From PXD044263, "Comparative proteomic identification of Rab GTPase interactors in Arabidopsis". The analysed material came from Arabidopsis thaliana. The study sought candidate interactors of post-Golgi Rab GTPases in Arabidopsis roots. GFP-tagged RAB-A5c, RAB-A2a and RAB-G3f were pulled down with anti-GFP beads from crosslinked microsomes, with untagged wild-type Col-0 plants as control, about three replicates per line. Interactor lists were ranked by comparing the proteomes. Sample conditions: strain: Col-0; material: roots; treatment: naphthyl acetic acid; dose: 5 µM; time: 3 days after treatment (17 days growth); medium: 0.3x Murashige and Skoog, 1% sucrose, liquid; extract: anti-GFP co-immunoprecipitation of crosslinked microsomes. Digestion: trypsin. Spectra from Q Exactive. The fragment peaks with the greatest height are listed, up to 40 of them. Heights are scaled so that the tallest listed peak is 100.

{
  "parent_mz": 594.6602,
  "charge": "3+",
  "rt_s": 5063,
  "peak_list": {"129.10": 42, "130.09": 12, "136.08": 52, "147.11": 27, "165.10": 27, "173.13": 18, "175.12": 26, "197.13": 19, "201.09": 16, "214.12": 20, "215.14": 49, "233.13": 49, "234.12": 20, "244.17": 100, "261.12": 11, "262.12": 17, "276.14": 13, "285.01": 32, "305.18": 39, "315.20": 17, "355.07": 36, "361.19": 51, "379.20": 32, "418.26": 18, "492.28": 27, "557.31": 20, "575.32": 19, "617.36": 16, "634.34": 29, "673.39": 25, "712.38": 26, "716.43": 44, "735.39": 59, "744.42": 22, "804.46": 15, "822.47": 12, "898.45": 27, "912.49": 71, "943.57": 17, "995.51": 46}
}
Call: LTVNFVLPYTSELTGK
Estimated confidence: very high, 99%
Elemental formula: C83H132N18O25
Explained intensity: 42%
Cleavages seen: 9 of 15
Observed mass: 1780.959 Da
Order taken from the database: L1-T2, V3-F5, V6-L7, S11-E12, T14-G15
Peak assignments: 147.11 is y_1 | 305.18 is y_3 | 418.26 is y_4 | 634.34 is y_6 | 735.39 is y_7 | 898.45 is y_8 | 995.51 is y_9 | 215.14 is b_2 | 575.32 is b_5 | 129.10 is y_1-H2O | 130.09 is y_1-NH3 | 197.13 is b_2-H2O | 557.31 is b_5-H2O | 361.19 is internal VNF | 136.08 is immonium Y
Probable second peptide in the scan: QPVALIAEAAAASASLAPK, charge 3, m/z 593.67; its peaks: 244.17 is y_2 | 315.20 is y_3 | 673.39 is y_7 | 744.42 is y_8 | 822.47 is b_8